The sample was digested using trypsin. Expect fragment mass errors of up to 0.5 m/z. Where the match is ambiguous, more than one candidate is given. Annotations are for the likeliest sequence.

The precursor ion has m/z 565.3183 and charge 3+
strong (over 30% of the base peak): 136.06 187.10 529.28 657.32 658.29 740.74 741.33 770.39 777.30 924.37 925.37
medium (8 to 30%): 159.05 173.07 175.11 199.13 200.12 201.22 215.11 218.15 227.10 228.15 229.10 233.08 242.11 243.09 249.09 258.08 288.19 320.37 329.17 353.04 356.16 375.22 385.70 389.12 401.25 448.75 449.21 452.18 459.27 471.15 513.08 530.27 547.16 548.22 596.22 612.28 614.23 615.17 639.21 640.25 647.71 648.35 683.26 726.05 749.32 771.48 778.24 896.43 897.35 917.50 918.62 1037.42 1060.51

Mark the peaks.
y1 (175.11), y2 (288.19), y3 (401.25), y4 (529.28), y5 (657.32), y5++ (329.17), y6 (770.39), y6++ (385.70), y7 (917.50), y7++ (459.27), y10++ (648.35), b6 (614.23), b7 (777.30), b7++ (389.12), b8 (924.37), b9 (1037.42), b6-H2O (596.22), imm(Y) (136.06), y4 isotope (530.27), b6 isotope (615.17), y5 isotope (658.29), y6 isotope (771.48), b7 isotope (778.24), y7 isotope (918.62), b8 isotope (925.37)

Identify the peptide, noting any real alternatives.
AGRDITYFIQQLLR (confidence 0.99)

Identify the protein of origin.
Actin-related protein 3C (ACTR3C, Q9C0K3), residues 67 to 80; the same sequence is also encoded elsewhere (other genes: 2).

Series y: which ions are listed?
y1, y2, y3, y4, y5, y6, y7 and y10.

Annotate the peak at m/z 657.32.
Assignment for m/z 657.32: y5, i.e. the last 5 residues (QQLLR), charge 1+.

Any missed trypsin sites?
Cleavage was missed after R3, for a total of 1.